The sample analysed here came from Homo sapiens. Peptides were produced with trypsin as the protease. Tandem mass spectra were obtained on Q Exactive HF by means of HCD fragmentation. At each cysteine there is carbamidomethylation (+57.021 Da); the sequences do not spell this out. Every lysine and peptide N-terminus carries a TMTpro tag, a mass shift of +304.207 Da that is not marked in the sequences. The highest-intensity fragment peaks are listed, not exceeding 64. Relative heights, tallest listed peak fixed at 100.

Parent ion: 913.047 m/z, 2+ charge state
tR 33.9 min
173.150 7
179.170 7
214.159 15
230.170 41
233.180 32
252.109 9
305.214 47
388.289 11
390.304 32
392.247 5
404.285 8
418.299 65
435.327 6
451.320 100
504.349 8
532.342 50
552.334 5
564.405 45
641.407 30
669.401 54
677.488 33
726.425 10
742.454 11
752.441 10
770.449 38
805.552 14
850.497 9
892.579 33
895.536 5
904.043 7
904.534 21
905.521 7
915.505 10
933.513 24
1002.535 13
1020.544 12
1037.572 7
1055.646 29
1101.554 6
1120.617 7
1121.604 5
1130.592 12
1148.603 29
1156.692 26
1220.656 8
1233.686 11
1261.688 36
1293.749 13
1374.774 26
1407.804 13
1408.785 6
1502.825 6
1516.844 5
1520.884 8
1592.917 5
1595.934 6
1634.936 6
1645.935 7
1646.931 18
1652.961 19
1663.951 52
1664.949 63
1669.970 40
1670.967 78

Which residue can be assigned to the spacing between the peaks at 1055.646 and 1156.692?
The difference is 101.046, which corresponds to threonine (T), residue mass 101.048.

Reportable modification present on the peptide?
No, there is none to report.

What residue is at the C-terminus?
Lysine, K.

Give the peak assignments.
y1 451.320; y2 564.405; y3 677.488; y4 805.552; y5 892.579; y6 1055.646; y7 1156.692; y8 1293.749; y9 1407.804; b1 418.299; b2 532.342; b3 669.401; b4 770.449; b5 933.513; b6 1020.544; b7 1148.603; b8 1261.688; b9 1374.774; b4-H2O 752.441; b5-H2O 915.505; b6-H2O 1002.535; b7-H2O 1130.592; a1 390.304; a2 504.349; a3 641.407; a4 742.454; a5 905.521; a8 1233.686; precursor-H2O^2+ 904.043; precursor-NH3^2+ 904.534; internal NH 252.109; intact tag 305.214

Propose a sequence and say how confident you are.
LNHTYSQLLK
Confidence: secure

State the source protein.
Girdin (CCDC88A, Q3V6T2), residues 1250 to 1259.

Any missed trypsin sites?
None.

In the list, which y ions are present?
y1, y2, y3, y4, y5, y6, y7, y8 and y9.